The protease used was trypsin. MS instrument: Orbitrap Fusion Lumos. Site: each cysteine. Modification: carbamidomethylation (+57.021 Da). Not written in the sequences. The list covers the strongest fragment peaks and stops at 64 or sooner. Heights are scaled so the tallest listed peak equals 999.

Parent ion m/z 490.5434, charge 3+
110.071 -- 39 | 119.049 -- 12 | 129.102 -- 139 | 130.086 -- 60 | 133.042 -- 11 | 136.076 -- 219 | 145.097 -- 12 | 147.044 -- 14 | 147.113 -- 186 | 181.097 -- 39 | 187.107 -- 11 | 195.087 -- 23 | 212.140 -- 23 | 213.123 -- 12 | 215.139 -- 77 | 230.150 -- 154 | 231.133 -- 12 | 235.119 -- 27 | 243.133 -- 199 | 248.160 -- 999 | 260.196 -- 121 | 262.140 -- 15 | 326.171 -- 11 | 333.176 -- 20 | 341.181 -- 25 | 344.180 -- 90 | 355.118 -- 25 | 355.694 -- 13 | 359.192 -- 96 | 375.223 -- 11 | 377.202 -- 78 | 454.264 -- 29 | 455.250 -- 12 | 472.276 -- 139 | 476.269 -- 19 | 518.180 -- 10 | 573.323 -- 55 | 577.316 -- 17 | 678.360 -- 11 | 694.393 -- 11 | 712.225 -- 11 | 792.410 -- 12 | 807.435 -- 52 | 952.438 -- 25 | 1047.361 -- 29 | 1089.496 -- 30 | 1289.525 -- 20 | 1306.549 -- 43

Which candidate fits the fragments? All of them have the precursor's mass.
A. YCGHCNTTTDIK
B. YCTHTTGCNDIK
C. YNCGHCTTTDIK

YCGHCNTTTDIK (A). A count of matched b and y ions gives 11 for A, 4 for B and 7 for C.

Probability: 0.99
Ion assignments: {"147.113": "y_1", "260.196": "y_2", "375.223": "y_3", "476.269": "y_4", "577.316": "y_5", "678.360": "y_6", "792.410": "y_7", "952.438": "y_8", "1089.496": "y_9", "1306.549": "y_11", "518.180": "b_4", "129.102": "y_1-H2O", "130.086": "y_1-NH3", "1289.525": "y_11-NH3", "355.118": "int(CGH)", "110.071": "H immonium", "133.042": "C(cam) immonium", "136.076": "Y immonium"}